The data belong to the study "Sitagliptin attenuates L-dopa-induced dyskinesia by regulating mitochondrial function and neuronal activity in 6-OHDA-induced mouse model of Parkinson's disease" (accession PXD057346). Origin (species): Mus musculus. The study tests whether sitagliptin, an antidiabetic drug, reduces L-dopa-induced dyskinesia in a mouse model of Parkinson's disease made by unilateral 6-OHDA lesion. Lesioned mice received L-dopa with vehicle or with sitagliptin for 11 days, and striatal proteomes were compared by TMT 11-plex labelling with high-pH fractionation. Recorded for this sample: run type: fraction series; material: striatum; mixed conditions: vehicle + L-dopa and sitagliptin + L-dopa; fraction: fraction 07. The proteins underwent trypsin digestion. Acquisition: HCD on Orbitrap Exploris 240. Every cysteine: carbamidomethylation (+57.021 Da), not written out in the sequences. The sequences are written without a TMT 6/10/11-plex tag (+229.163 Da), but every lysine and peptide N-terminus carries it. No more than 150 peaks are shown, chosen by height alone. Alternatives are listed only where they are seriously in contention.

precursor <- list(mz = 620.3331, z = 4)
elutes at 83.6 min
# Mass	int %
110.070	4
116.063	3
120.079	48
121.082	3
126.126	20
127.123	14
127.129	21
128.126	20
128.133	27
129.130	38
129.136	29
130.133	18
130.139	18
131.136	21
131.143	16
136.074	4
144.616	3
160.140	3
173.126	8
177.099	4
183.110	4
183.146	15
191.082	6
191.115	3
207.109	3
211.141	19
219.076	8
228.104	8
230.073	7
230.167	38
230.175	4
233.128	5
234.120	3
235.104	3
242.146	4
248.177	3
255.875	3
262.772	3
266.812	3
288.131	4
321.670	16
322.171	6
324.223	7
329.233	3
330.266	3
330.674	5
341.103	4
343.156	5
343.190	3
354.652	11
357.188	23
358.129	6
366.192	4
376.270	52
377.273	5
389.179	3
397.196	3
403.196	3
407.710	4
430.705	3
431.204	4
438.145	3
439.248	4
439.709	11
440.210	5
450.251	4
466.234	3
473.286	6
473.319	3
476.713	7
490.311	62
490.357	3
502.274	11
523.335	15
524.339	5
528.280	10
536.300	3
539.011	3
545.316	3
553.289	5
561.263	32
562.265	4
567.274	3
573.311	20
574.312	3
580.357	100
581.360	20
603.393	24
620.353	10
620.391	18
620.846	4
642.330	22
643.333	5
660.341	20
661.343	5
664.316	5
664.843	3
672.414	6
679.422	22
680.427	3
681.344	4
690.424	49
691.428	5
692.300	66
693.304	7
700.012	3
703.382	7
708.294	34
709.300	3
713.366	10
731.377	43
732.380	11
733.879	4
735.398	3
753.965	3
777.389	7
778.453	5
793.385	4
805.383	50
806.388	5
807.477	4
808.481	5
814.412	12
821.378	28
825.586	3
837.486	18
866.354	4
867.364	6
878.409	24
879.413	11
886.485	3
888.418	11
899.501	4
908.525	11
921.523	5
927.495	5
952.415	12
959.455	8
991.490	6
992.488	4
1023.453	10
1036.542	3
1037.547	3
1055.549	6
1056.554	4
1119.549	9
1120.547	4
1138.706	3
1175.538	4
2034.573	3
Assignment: AGGSASAM[Oxidation]LQPLLDNQVGFK (0.99)
Mods: oxidation on M8; Formula: C103[13C]8H182N26[15N]2O33S; Theoretical neutral mass: 2477.3354 Da; Share of listed intensity explained: 50%; Backbone bonds with an ion: 14 of 19; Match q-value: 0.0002; Protein: Proteasome subunit beta type-1 (Psmb1, O09061); Position in protein: 164-183; Residues the ladder does not order: A1-S4, P11-L13
Peak annotations:
| m/z | ion |
|---|---|
| 120.079 | imm. F |
| 121.082 | imm. F+i |
| 126.126 | tag reporter |
| 127.123 | tag reporter |
| 127.129 | tag reporter |
| 128.126 | tag reporter |
| 128.133 | tag reporter |
| 129.130 | tag reporter |
| 129.136 | tag reporter |
| 130.133 | tag reporter |
| 130.139 | tag reporter |
| 131.136 | tag reporter |
| 131.143 | tag reporter |
| 230.167 | whole tag |
| 324.223 | internal PLL |
| 343.156 | internal LDN |
| 358.129 | internal DNQ |
| 376.270 | y1 |
| 377.273 | y1+i |
| 389.179 | internal M[Oxidation]LQ |
| 439.248 | internal PLLD |
| 502.274 | b4 |
| 523.335 | y2 |
| 524.339 | y2+i |
| 545.316 | a5 |
| 553.289 | internal PLLDN |
| 573.311 | b5 |
| 574.312 | b5+i |
| 580.357 | y3 |
| 581.360 | y3+i |
| 642.330 | b6-H2O |
| 643.333 | b6-H2O+i |
| 660.341 | b6 |
| 661.343 | b6+i |
| 679.422 | y4 |
| 680.427 | y4+i |
| 681.344 | internal PLLDNQ |
| 703.382 | a7 |
| 713.366 | b7-H2O |
| 731.377 | b7 |
| 732.380 | b7+i |
| 807.477 | y5 |
| 814.412 | b8-CH4SO |
| 878.409 | b8 |
| 879.413 | b8+i |
| 921.523 | y6 |
| 927.495 | b9-CH4SO |
| 991.490 | b9 |
| 992.488 | b9+i |
| 1036.542 | y7 |
| 1037.547 | y7+i |
| 1055.549 | b10-CH4SO |
| 1056.554 | b10-CH4SO+i |
| 1119.549 | b10 |
| 1120.547 | b10+i |
Probably mixed in: ESDM[Oxidation]IMAFSINK (3+, m/z 620.65): y2 490.311, b3 561.263, y3 603.393, y4 690.424, b4 708.294, b5 821.378, y5 837.486, y6 908.525, b6 952.415, b7 1023.453